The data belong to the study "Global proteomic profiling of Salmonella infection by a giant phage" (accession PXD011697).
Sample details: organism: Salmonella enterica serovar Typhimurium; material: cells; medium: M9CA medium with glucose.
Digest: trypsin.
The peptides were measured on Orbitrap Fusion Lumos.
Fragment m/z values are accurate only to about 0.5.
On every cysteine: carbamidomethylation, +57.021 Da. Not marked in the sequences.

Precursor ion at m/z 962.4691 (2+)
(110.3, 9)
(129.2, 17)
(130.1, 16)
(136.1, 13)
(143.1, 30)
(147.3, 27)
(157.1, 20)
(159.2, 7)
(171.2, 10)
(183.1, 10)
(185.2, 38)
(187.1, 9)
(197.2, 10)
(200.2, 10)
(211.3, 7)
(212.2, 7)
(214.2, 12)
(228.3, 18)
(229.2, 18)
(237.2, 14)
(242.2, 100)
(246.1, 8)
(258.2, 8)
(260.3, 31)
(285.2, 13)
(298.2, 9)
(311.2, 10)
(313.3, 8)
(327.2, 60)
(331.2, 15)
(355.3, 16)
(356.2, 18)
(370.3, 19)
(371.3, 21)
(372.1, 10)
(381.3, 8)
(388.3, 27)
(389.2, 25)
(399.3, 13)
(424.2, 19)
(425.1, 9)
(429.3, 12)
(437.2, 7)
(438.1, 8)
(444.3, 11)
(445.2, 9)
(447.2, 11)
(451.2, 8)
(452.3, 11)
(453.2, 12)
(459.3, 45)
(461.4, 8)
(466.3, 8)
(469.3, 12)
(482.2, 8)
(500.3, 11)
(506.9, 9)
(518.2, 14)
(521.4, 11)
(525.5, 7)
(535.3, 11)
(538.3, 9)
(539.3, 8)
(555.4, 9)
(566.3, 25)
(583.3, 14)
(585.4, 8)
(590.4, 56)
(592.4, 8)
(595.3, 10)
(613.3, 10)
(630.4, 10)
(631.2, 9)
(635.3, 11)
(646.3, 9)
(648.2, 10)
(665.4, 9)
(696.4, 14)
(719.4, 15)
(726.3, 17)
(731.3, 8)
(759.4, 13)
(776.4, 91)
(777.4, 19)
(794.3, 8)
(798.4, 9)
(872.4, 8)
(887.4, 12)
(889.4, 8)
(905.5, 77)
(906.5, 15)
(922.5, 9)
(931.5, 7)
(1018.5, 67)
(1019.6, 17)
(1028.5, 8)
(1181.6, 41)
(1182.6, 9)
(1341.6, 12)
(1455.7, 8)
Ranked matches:
1) LAGINNCYLEGEMAQIK 99%
Mods: only the fixed ones | Mass error: +0.3 ppm | Share of listed intensity explained: 58% | Bond coverage: 15 of 16 | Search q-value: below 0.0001 | Neutral mass: 1922.924 Da
Peak assignments: y1-H2O at 129.2 | Imm-Y at 136.1 | y1 at 147.3 | a2 at 157.1 | b2 at 185.2 | a3 at 214.2 | b3 at 242.2 | y2 at 260.3 | a4 at 327.2 | b4 at 355.3 | y3-H2O at 370.3 | y3-NH3 at 371.3 | y3 at 388.3 | b5-H2O at 451.2 | b5-NH3 at 452.3 | y8^2 at 453.2 | y4 at 459.3 | b5 at 469.3 | a6 at 555.4 | b6-NH3 at 566.3 | b6 at 583.3 | y5 at 590.4 | y6 at 719.4 | b7-NH3 at 726.3 | y7-NH3 at 759.4 | y7 at 776.4 | y7 isotope at 777.4 | y8-H2O at 887.4 | b8-NH3 at 889.4 | y8 at 905.5 | y9 at 1018.5 | y10 at 1181.6 | y10 isotope at 1182.6 | y11 at 1341.6 | y12 at 1455.7